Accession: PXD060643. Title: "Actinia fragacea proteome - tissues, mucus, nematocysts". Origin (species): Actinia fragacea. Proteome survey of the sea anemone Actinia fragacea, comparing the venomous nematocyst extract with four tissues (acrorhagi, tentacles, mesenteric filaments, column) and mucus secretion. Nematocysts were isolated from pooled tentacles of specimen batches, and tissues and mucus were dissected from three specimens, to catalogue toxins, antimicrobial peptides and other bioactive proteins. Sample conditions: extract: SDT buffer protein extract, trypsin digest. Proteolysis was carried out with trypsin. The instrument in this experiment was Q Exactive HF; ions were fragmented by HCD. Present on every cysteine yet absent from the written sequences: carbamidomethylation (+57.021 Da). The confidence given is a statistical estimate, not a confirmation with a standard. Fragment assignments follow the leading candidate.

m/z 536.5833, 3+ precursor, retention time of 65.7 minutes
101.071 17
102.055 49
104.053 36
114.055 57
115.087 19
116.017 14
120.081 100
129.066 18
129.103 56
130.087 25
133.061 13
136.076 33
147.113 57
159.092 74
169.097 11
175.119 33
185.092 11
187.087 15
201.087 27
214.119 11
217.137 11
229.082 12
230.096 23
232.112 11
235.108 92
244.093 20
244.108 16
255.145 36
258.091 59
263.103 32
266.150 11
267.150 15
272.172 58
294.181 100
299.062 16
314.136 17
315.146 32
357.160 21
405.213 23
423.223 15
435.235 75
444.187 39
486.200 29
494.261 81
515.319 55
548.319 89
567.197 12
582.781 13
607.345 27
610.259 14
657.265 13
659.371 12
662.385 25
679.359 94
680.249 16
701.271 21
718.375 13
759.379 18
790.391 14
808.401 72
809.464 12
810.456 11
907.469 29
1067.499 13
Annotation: 101.071 a2; 102.055 imm E; 104.053 imm M; 129.066 b2; 136.076 imm Y; 159.092 imm W; 175.119 y1; 255.145 y2-NH3; 266.150 y4-NH3^2; 272.172 y2; 315.146 b3; 357.160 int(PCV); 435.235 y3; 444.187 b4; 486.200 int(EPCV); 548.319 y4; 582.781 y9^2; 679.359 y5; 701.271 b6; 790.391 y6-H2O; 808.401 y6; 907.469 y7; 1067.499 y8
ID: AGWEPCVEMLYPR
How sure: 99%
PTMs: only the fixed ones
Molecular formula: C72H106N18O20S2
Mass error: +0.5 ppm
Share of listed intensity explained: 43%
Backbone bonds with an ion: 11 of 12
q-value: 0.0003
Neutral mass: 1606.728 Da